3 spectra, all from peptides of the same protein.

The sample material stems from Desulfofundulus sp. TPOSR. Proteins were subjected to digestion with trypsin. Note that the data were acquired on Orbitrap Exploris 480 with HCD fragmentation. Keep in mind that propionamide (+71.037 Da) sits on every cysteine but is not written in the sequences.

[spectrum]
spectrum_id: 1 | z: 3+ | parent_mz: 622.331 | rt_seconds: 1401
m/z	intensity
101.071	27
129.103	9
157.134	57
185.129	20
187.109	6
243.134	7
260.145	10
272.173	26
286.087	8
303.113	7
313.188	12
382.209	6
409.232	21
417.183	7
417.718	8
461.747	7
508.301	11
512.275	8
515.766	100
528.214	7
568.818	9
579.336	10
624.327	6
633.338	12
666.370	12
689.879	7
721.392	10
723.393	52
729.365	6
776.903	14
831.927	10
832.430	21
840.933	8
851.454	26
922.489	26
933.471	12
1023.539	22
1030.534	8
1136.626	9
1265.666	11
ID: AIQCIELTAQGSAVHPR
ID confidence: 99%
Assignments:
101.071	imm Q
157.134	a2
185.129	b2
243.134	int IE
272.173	y2
303.113	int QC
313.188	b3
409.232	y3
417.183	int CIE
417.718	y8-NH3++
461.747	y9++
508.301	y4
512.275	y10++
568.818	y11++
579.336	y5
624.327	y12-H2O++
633.338	y12++
666.370	y6
689.879	y13++
723.393	y7
729.365	b6
776.903	y14++
831.927	y15-H2O++
840.933	y15++
851.454	y8
922.489	y9
1023.539	y10
1136.626	y11
1265.666	y12

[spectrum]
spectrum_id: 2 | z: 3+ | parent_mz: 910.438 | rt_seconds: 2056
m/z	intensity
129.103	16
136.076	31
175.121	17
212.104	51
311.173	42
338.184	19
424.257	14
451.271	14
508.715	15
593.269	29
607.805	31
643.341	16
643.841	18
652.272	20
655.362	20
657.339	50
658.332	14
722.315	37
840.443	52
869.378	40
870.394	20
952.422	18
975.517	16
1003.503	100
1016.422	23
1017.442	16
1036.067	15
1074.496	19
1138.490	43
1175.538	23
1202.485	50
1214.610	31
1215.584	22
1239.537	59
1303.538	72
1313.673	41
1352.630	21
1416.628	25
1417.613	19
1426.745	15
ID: LSHLGFGQYPNVITGEM[Oxidation]FEEM[Oxidation]AAR
ID confidence: 90%
Assignments:
136.076	imm Y
175.121	y1
212.104	int PN
311.173	int PNV
338.184	b3
424.257	int PNVI
451.271	b4
508.715	y8++
593.269	y5
607.805	b11++
652.272	y11++
655.362	b6
657.339	b12++
722.315	y6
840.443	b8
869.378	y7
952.422	y8-CH4SO
1003.503	b9
1016.422	y8
1138.490	y10-CH4SO
1202.485	y10
1214.610	b11
1239.537	y11-CH4SO
1303.538	y11
1313.673	b12
1352.630	y12-CH4SO
1416.628	y12
1426.745	b13

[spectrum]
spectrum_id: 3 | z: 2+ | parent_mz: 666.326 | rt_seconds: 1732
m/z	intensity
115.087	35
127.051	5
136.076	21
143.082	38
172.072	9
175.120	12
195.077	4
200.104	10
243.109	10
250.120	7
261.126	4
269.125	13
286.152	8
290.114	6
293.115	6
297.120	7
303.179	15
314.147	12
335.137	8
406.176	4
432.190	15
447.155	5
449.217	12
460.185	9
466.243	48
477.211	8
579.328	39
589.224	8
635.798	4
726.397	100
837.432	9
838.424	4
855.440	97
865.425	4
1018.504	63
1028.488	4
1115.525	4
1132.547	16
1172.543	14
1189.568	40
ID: AAGNYEFLYQR
ID confidence: 99%
Assignments:
115.087	a2
136.076	imm Y
143.082	b2
172.072	int GN
175.120	y1
200.104	b3
243.109	int AGN
286.152	y2-NH3
293.115	int YE
297.120	b4-NH3
303.179	y2
314.147	b4
335.137	int GNY
406.176	int AGNY
449.217	y3-NH3
460.185	b5-NH3
466.243	y3
477.211	b5
579.328	y4
589.224	b6-NH3
726.397	y5
837.432	y6-H2O
855.440	y6
1018.504	y7
1115.525	y8-NH3
1132.547	y8
1172.543	y9-NH3
1189.568	y9

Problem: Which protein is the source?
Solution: Putative adenylylsulfate reductase-associated electron transfer protein QmoB (SAMN02745219_03060, A0A1M6L585, Desulfofundulus thermosubterraneus).

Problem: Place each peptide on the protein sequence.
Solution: LSHLGFGQYPNVITGEMFEEMAAR (258-281), AAGNYEFLYQR (346-356), AIQCIELTAQGSAVHPR (500-516).

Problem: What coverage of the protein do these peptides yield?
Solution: They account for 52 of the protein's 736 residues (7%).